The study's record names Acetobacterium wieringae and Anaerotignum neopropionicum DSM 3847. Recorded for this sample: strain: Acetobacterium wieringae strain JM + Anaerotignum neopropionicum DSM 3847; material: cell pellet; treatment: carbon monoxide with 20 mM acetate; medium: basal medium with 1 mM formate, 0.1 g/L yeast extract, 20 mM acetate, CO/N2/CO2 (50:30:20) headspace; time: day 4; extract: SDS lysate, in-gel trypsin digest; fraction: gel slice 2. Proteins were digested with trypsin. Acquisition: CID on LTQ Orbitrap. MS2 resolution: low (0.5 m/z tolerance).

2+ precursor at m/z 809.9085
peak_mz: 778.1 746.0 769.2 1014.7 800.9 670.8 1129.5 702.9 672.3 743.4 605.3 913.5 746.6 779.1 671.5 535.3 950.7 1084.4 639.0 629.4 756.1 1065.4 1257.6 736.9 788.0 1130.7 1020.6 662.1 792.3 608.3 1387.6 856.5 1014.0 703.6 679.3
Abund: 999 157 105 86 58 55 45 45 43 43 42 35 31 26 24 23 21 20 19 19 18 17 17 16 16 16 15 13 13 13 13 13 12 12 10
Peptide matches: {"TIM(+15.99)KDTGLAHM(+15.99)GVGR": "99%"}
Formula: C66H115N21O22S2; Precursor error: +3.5 ppm; Explained intensity: 21%; From protein: Cell division protein FtsZ (ftsZ, A0A1F2PHG6); Position in protein: 216-230; Protein's organism: Acetobacterium wieringae
Fragment ions: y5+ = 535.3 | b5+ = 605.3 | y6+ = 672.3 | y13++ = 702.9 | y7+ = 743.4 | precursor-H2O++ = 800.9 | y9+ = 913.5 | y10+ = 1014.7 | y11+ = 1129.5 | y11+ isotope = 1130.7